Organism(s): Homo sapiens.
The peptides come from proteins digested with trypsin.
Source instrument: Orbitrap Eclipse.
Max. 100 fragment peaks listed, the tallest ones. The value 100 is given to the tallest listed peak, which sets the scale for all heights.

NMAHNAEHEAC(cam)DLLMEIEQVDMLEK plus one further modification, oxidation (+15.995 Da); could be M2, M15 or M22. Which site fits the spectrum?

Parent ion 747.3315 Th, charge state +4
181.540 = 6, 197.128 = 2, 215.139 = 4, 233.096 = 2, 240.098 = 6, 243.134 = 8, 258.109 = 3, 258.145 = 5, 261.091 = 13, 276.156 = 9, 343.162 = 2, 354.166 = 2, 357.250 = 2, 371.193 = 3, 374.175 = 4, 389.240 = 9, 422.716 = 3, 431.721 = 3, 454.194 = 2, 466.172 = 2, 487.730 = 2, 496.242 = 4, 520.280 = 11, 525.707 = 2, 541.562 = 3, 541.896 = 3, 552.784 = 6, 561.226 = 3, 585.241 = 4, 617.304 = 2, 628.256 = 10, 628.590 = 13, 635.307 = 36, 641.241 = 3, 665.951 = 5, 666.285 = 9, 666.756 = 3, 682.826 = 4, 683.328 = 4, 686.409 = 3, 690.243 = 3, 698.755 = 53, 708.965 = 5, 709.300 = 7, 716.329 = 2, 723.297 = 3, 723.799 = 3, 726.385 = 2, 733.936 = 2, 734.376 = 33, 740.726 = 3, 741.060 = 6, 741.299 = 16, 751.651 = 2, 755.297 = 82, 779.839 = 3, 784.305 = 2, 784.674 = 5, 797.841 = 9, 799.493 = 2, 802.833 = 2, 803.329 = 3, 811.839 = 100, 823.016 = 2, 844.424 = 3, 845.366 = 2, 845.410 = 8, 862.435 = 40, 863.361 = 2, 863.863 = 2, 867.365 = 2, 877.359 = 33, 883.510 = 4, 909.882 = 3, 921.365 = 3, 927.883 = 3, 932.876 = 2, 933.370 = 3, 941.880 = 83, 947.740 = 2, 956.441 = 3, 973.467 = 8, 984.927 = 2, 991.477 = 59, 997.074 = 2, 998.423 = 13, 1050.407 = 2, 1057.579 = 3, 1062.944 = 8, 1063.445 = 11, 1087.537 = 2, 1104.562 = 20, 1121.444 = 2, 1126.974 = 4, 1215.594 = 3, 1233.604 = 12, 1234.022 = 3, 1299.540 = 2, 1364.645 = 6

The answer is M2, corresponding to NM(ox)AHNAEHEAC(cam)DLLMEIEQVDMLEK. ion(s): b12^2 at 698.755, b13^2 at 755.297 and b14^2 at 811.839 | fits: M2 | does not fit: M15. ion(s): b13^2 at 755.297, b14^2 at 811.839 and b16^2 at 941.880 | fits: M2 | does not fit: M22.

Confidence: 0.99
Annotation: 215.14 (int EI-CO), 233.10 (int ME-CO), 240.10 (int EQ-H2O), 243.13 (int EI), 258.11 (int EQ), 258.15 (y2-H2O), 261.09 (int ME), 276.16 (y2), 343.16 (int QVD), 371.19 (int IEQ), 374.18 (int LME), 389.24 (y3), 422.72 (y7-H2O^2), 431.72 (y7^2), 466.17 (b12^3), 487.73 (y8-NH3^2), 496.24 (y8^2), 520.28 (y4), 525.71 (b9^2), 541.56 (b14^3), 541.90 (b14^3+i), 552.78 (y9^2), 561.23 (b10^2), 585.24 (b15^3), 617.30 (y10^2), 628.26 (b16^3), 628.59 (b16^3+i), 635.31 (y5), 641.24 (b11^2), 665.95 (b17^3), 666.29 (b17^3+i), 682.83 (y11^2), 683.33 (y11^2+i), 690.24 (b12-NH3^2), 698.76 (b12^2), 708.97 (b18^3), 709.30 (b18^3+i), 734.38 (y6), 751.65 (b19^3), 755.30 (b13^2), 784.31 (b7), 784.67 (b20^3), 802.83 (b14-H2O^2), 803.33 (b14-NH3^2), 811.84 (b14^2), 823.02 (b21^3), 844.42 (y7-H2O), 845.41 (y7-NH3), 862.44 (y7), 877.36 (b15^2), 921.37 (b8), 932.88 (b16-H2O^2), 933.37 (b16-NH3^2), 941.88 (b16^2), 973.47 (y8-H2O), 991.48 (y8), 998.42 (b17^2), 1050.41 (b9), 1062.94 (b18^2), 1063.45 (b18^2+i), 1087.54 (y9-NH3), 1104.56 (y9), 1121.44 (b10), 1126.97 (b19^2), 1215.59 (y10-H2O), 1233.60 (y10), 1234.02 (b21^2), 1299.54 (b22^2), 1364.65 (y11)